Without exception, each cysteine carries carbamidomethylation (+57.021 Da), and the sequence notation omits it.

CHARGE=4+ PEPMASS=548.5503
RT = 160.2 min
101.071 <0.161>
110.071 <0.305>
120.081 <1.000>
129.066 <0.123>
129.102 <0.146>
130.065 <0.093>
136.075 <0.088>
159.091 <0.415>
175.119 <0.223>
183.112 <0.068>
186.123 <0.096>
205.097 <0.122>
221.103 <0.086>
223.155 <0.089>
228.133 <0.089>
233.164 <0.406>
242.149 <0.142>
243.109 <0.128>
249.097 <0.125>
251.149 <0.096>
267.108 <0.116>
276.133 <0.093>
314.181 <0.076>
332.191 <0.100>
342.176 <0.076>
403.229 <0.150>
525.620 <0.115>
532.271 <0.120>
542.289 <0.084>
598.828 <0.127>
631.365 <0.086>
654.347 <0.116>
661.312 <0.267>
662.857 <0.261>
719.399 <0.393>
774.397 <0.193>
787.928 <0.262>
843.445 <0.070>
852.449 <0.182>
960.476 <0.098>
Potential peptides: {"LFGAVEHLQLANSYGLFRR": "very likely, 90%"}
Elemental formula: C101H155N29O26
Intensity explained: 70%
Backbone bonds with an ion: 7 of 18
Source protein: Lipase maturation factor 2 (LMF2, Q9BU23)
Position in protein: 439-457
What each peak is:
101.071  immonium Q
110.071  immonium H
120.081  immonium F
129.066  int. GA
136.075  immonium Y
175.119  y1
205.097  int. FG
223.155  int. HL-28
228.133  int. GAV
233.164  a2
242.149  int. LQ
249.097  int. EH-18
251.149  int. HL
267.108  int. EH
276.133  int. FGA
525.620  y13(3+)
542.289  y9(2+)
598.828  y10(2+)
631.365  y5-17
654.347  y11-17(2+)
662.857  y11(2+)
719.399  y12(2+)
787.928  y13(2+)
843.445  y14-18(2+)
852.449  y14(2+)

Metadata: In terms of species, the sample is from Homo sapiens. Recorded for this sample: material: fibroblast cells; treatment: interleukin 1-beta; extract: nuclear protein fraction; method: data-dependent LC-MS/MS, Q Exactive, label-free. Digested with trypsin. Note that fragmentation was by HCD.